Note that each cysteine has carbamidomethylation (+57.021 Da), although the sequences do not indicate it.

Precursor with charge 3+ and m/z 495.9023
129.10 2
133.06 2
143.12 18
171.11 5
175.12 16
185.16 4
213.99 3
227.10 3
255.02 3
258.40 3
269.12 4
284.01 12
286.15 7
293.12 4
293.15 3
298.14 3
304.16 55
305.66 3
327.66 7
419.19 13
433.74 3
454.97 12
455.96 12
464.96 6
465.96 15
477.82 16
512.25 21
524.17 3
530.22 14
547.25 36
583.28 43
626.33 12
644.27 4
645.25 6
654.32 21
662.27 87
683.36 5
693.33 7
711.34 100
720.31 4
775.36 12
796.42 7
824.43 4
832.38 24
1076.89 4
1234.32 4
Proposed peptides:
1. ERPEAAGLDQDER	secure, 99%
Modifications: none; Elemental formula: C59H96N20O25; Monoisotopic mass: 1484.6855 Da; Matched intensity: 80%; Backbone bonds with an ion: 10 of 12; Source protein: Ribonucleoside-diphosphate reductase subunit M2 B (RRM2B, Q7LG56); Residues: 5-17; Observed mass: 1484.685 Da; Order taken from the database: E1-R2, P3-E4
Assignments:
- 143.12: internal GL-28
- 171.11: internal GL
- 175.12: y1
- 227.10: internal PE
- 269.12: b2-17
- 286.15: b2
- 298.14: internal PEA
- 304.16: y2
- 327.66: b6^2
- 419.19: y3
- 512.25: b4
- 530.22: y4-17
- 547.25: y4
- 583.28: b5
- 626.33: a6
- 644.27: y5-18
- 645.25: y5-17
- 654.32: b6
- 662.27: y5
- 693.33: b7-18
- 711.34: b7
- 775.36: y6
- 824.43: b8
- 832.38: y7

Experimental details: In terms of species, the sample is from Homo sapiens. Ions fragmented via HCD.